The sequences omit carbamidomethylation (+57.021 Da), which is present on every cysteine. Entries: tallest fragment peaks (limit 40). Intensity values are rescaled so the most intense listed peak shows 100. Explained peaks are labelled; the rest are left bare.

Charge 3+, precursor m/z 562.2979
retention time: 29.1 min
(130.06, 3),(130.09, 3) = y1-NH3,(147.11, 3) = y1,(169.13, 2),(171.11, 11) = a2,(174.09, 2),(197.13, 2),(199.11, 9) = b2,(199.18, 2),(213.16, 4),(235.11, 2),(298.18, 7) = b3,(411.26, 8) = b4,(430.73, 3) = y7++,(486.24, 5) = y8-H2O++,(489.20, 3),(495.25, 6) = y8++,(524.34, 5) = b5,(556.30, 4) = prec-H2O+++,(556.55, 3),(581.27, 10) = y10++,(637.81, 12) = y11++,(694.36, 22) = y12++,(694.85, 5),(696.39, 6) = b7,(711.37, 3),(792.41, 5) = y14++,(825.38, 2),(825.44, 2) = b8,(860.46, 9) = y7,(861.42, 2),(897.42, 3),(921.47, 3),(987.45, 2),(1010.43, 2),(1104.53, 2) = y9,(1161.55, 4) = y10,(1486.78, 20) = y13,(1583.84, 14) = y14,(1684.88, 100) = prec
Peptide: TPVLIGDEPDKEMLK
Confidence in the match: near certain, 99%
Mods: none
Chemical formula: C74H125N17O25S
Source protein: T-complex protein 1 subunit zeta 1 like (CEY00_Acc05865, A0A2R6RKM7)
Residues whose order the peaks leave open: P9-L14

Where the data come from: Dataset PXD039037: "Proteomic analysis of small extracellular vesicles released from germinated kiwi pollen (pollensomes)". Sample: Actinidia chinensis. Extracellular vesicles (pollensomes) were isolated from the medium of kiwi pollen germinated in vitro and profiled by proteomics. The aim was to characterise the vesicle proteome and its markers such as ALIX homolog. The digest was prepared with trypsin. The instrument in this experiment was TripleTOF 6600.